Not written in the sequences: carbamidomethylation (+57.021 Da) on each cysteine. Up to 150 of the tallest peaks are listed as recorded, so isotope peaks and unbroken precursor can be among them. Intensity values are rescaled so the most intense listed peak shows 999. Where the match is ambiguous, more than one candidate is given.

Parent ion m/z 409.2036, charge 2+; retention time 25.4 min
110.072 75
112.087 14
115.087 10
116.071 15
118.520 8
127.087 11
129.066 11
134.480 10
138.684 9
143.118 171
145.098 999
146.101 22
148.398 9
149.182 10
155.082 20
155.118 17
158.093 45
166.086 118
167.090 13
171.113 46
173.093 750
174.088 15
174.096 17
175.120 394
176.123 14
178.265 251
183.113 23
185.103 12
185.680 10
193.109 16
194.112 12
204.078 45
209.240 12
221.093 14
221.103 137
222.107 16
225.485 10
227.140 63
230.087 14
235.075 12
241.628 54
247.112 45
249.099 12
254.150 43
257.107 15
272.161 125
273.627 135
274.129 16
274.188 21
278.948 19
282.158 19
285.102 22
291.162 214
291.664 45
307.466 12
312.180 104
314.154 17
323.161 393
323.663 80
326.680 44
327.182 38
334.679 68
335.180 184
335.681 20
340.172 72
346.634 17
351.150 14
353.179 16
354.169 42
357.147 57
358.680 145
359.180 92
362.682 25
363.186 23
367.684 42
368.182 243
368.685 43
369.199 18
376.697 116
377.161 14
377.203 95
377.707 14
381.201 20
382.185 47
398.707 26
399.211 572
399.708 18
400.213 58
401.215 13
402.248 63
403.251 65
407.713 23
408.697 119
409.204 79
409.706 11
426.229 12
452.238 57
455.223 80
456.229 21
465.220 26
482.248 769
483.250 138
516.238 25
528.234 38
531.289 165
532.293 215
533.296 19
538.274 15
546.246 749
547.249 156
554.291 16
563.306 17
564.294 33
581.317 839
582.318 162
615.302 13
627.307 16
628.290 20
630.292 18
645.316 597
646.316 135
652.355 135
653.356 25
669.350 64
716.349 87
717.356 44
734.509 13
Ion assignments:
110.072	Imm-H
112.087	Imm-R-NH3
143.118	int. AV-CO
145.098	a2
146.101	a2 isotope
155.082	b2-H2O
158.093	y1-NH3
171.113	int. AV
173.093	b2
174.096	b2 isotope
175.120	y1
176.123	y1 isotope
235.075	int. M(ox)S
241.628	y4-CH4SO^2
247.112	int. VM(ox)
254.150	b3-H2O
272.161	b3
273.627	y4^2
274.129	y4^2 isotope
291.162	y5-CH4SO^2
291.664	y5-CH4SO^2 isotope
312.180	y2
314.154	y5-H2O^2
323.161	y5^2
323.663	y5^2 isotope
326.680	y6-CH4SO^2
327.182	y6-CH4SO^2 isotope
358.680	y6^2
359.180	y6^2 isotope
377.203	precursor-CH4SO^2
377.707	precursor-CH4SO^2 isotope
381.201	y3-H2O
382.185	y3-NH3
399.211	y3
400.213	y3 isotope
401.215	y3 2nd isotope
409.204	precursor^2
409.706	precursor^2 isotope
482.248	y4-CH4SO
483.250	y4-CH4SO isotope
528.234	y4-H2O
546.246	y4
547.249	y4 isotope
581.317	y5-CH4SO
582.318	y5-CH4SO isotope
627.307	y5-H2O
628.290	y5-NH3
645.316	y5
646.316	y5 isotope
652.355	y6-CH4SO
653.356	y6-CH4SO isotope
716.349	y6
717.356	y6 isotope
Call: TAVM(ox)SHR (prob. 0.99)
Mods: oxidation on M4 | Elemental formula: C32H56N12O11S | Theoretical neutral mass: 816.3912 Da | Bonds covered: 6 of 6 | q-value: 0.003 | Protein: Enolase (eno, Q2K8W9) | Location: 359-365 | Organism: Rhizobium etli | Neutral mass: 816.393 Da | Residues whose order the peaks leave open: none

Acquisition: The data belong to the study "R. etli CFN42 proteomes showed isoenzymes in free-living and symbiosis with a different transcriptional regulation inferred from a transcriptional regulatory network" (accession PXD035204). Organism(s): Rhizobium etli CFN 42. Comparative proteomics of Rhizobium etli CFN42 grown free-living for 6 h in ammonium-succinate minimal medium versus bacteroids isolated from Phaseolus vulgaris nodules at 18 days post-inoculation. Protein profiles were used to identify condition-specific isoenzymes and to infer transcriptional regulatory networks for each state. Recorded for this sample: strain: CFN42; material: free-living cells; setting: free-living culture; time: 6 h growth; medium: minimal medium with ammonium chloride and succinate. Peptides were generated by digestion with trypsin. Fragment spectra were generated by HCD and measured on LTQ.